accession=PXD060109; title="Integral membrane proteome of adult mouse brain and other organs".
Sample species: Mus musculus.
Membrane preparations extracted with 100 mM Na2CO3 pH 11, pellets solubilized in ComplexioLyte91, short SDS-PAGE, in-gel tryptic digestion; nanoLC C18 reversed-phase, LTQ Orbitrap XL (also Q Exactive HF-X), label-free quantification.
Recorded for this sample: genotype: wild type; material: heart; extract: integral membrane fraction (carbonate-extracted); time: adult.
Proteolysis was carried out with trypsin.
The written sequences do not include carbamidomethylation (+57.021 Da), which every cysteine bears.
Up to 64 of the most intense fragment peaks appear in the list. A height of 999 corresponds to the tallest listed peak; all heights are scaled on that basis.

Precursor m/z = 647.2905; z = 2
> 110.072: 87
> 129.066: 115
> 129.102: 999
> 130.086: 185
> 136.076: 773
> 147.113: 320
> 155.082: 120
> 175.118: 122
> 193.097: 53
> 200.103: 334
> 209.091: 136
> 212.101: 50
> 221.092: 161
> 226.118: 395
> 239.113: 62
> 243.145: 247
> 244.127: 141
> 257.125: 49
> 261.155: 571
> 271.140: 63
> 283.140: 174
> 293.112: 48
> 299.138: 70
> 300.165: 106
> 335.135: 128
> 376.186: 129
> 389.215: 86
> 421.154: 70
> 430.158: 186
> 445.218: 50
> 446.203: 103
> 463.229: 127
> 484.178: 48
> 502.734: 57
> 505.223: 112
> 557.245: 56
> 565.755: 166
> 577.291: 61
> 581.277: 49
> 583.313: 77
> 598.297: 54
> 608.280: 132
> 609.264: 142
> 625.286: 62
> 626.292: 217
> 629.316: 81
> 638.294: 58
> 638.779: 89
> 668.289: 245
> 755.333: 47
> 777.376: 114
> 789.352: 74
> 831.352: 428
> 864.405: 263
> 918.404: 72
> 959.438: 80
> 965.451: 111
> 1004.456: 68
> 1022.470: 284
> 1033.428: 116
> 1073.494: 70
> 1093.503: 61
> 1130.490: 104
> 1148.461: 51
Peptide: YGNKYYEDNK (prob. 99%)
Modifications: none
Chemical formula: C58H80N14O20
Theoretical neutral mass: 1292.5673 Da
Share of listed intensity explained: 64%
Bonds covered: 9 of 9
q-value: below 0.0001
Source protein: NADH dehydrogenase [ubiquinone] 1 alpha subcomplex subunit 12 (Ndufa12, Q7TMF3)
Species: Mus musculus
Peak assignments: 129.102 [y1-H2O], 136.076 [immonium Y], 261.155 [y2], 831.352 [y6], 147.113 [y1], 243.145 [y2-H2O], 668.289 [y5], 626.292 [b5], 130.086 [y1-NH3], 565.755 [y9(2+)], 221.092 [b2], 609.264 [b5-NH3], 244.127 [y2-NH3], 608.280 [b5-H2O], 376.186 [y3], 335.135 [b3], 463.229 [b4], 1033.428 [b8], 505.223 [y4], 300.165 [int. GNK], 1130.490 [y9], 446.203 [b4-NH3], 638.779 [parent-NH3(2+)], 959.438 [y7], 789.352 [b6], 918.404 [b7], 1073.494 [y8], 638.294 [parent-H2O(2+)], 557.245 [y9-NH3(2+)], 598.297 [a5], 193.097 [a2], 445.218 [b4-H2O], 293.112 [int. YE]